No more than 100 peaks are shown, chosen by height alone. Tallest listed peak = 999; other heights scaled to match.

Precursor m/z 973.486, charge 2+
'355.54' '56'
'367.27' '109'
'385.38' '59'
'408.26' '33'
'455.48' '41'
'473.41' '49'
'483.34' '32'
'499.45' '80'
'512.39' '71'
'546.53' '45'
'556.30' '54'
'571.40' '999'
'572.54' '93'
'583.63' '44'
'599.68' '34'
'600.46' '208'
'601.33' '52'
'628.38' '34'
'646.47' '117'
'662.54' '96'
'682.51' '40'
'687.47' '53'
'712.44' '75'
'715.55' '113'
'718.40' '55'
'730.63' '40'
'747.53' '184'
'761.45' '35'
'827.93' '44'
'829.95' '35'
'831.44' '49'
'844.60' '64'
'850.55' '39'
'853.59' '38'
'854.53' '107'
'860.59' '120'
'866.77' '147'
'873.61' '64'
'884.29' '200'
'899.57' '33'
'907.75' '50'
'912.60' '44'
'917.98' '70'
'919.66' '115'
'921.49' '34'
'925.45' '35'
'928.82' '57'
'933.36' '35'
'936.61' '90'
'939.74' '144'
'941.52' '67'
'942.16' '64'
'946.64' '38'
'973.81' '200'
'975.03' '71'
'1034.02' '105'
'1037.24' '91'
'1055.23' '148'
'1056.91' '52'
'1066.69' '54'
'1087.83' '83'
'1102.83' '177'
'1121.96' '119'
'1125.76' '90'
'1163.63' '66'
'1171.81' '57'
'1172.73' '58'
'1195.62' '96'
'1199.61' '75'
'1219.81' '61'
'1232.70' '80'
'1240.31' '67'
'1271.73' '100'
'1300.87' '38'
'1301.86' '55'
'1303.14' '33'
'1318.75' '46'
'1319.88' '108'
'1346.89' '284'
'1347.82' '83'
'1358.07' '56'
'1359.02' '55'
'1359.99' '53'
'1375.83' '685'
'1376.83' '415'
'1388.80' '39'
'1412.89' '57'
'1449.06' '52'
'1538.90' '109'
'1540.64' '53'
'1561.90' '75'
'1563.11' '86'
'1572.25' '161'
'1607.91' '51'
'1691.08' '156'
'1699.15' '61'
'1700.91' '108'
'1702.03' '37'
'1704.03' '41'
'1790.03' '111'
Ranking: {"VREADGSEELLFPQEAR": 0.99}
Calculated monoisotopic mass: 1944.9541 Da | Backbone bonds with an ion: 10 of 16 | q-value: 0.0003 | Protein match: DNA-directed RNA polymerase (FQA18_06735, A0A558GC96) | Taxon: Haloferax volcanii
Marked peaks: 367.27 (b3-H2O+) | 385.38 (b3+) | 571.40 (b5+) | 572.54 (b5+ 13C) | 600.46 (y5+ or a6+) | 628.38 (b6+) | 687.47 (a7+) | 715.55 (b7+) | 730.63 (y6-NH3+) | 747.53 (y6+) | 844.60 (b8+) | 860.59 (y7+) | 1102.83 (y9+) | 1171.81 (a11+) | 1300.87 (y11-H2O+) | 1301.86 (y11-NH3+) | 1346.89 (b12+) | 1347.82 (b12+ 13C) | 1375.83 (y12+) | 1376.83 (y12+ 13C) | 1561.90 (y14+) | 1691.08 (y15+) | 1700.91 (b15+) | 1702.03 (b15+ 13C)

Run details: Sample from Haloferax volcanii. Conditions of this sample: material: cytoplasmic extract, nickel affinity eluate; extract: His6-tag co-affinity isolation, tryptic digest. The protease used was trypsin. Instrument: LTQ Orbitrap Velos; fragmentation: CID. Fragments were measured at unit resolution, so match them within 0.5 m/z.